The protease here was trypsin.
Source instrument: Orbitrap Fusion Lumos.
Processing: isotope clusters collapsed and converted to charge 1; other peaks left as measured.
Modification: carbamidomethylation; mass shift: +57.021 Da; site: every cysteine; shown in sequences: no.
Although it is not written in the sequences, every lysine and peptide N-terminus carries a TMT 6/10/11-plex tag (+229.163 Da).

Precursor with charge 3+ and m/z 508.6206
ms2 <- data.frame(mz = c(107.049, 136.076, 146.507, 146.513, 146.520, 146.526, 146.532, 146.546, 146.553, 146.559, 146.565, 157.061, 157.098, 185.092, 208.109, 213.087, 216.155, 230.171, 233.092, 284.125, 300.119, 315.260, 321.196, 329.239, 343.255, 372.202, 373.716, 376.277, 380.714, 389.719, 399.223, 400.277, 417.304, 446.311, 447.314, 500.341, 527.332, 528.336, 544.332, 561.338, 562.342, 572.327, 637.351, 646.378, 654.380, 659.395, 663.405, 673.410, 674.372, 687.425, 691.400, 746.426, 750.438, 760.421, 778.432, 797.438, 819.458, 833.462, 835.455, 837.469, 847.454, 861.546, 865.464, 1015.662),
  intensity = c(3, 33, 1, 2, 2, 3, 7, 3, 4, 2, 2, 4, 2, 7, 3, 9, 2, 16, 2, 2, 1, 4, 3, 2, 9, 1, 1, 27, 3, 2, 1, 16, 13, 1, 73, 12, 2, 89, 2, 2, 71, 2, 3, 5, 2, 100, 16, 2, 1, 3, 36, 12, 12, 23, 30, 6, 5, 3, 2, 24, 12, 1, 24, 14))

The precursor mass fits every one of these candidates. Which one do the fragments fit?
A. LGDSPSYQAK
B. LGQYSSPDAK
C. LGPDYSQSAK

Answer: B

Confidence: 99%
Annotated peaks: 136.076 imm Y; 157.098 internal SP-CO; 185.092 internal SP; 213.087 internal PD; 230.171 cleaved tag; 284.125 internal PDA; 300.119 internal SPD; 315.260 a1; 321.196 y4-H2O++; 343.255 b1; 373.716 y5++; 376.277 y1; 400.277 b2; 447.314 y2; 500.341 a3; 528.336 b3; 544.332 y3-H2O; 562.342 y3; 659.395 y4; 663.405 a4; 674.372 b4-NH3; 691.400 b4; 746.426 y5; 750.438 a5; 760.421 b5-H2O; 778.432 b5; 833.462 y6; 837.469 a6; 847.454 b6-H2O; 865.464 b6